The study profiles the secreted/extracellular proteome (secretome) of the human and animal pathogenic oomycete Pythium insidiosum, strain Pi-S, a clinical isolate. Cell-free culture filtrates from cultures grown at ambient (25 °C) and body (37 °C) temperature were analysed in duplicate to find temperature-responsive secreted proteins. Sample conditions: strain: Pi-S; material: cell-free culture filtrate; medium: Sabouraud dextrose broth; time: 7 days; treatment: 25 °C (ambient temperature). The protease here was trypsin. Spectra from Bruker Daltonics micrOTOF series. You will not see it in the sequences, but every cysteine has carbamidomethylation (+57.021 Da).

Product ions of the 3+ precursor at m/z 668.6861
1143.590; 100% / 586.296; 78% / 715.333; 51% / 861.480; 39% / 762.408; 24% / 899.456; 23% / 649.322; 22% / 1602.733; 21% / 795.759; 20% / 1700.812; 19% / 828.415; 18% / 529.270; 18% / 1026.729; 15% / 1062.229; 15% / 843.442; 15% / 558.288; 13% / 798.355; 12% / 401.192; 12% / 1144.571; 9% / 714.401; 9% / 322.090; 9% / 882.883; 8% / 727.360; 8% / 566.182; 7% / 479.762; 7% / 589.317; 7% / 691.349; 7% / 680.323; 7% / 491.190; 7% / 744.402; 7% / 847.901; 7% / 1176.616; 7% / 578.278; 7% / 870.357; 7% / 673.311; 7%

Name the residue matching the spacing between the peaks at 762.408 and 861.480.
Between the peaks lies a gap of 99.072, matching valine (V), for which the residue mass is 99.068.

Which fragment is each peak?
529.27 y4 | 586.30 y5 | 715.33 y6 | 828.42 y7 | 899.46 y8 | 1143.59 y10 | 578.28 b5 | 649.32 b6 | 762.41 b7 | 861.48 b8 | 1176.62 b11 | 744.40 b7-H2O | 558.29 internal PFALE

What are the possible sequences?
FTLTDAIVPFALEGPQER
Probability correct: 0.99